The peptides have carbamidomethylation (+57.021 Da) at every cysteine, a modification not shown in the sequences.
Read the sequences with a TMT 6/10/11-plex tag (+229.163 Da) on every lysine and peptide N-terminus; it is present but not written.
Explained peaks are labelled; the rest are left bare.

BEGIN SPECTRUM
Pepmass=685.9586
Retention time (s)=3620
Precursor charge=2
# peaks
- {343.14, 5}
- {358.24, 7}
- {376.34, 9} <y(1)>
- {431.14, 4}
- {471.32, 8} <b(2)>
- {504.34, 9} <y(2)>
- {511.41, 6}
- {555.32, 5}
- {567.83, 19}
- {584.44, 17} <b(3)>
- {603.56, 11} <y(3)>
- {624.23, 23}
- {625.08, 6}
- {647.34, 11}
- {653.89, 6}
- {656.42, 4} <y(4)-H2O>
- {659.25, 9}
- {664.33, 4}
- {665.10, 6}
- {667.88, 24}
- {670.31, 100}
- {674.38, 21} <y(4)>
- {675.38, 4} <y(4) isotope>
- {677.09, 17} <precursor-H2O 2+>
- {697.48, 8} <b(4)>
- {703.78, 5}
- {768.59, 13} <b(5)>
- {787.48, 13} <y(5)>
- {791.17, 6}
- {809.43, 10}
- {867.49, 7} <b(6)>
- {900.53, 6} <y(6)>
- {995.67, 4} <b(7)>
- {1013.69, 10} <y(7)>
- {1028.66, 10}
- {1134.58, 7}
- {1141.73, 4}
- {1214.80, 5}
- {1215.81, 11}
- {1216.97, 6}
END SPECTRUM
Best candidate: QLLLAVQK, very high, 99%
Monoisotopic mass: 1369.9063 Da
Mass error: -2.6 ppm
Explained intensity: 35%
Backbone bonds with an ion: 7 of 7
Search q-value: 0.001
Protein match: Chromatin remodeling regulator CECR2 (Cecr2, E9Q2Z1)
Protein positions: 339-346
Protein's organism: Mus musculus
Measured neutral mass: 1369.903 Da

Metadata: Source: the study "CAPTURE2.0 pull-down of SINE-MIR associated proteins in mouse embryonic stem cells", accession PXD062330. The sample material stems from Mus musculus. Sample details: strain: embryonic stem cells; material: cells; extract: CAPTURE2.0 biotin pull-down (biotinylated dCas9 with MIR-targeting sgRNAs). Digestion enzyme: trypsin. Note that the data were acquired on Orbitrap Eclipse with CID fragmentation. Fragments were measured at unit resolution, so match them within 0.5 m/z.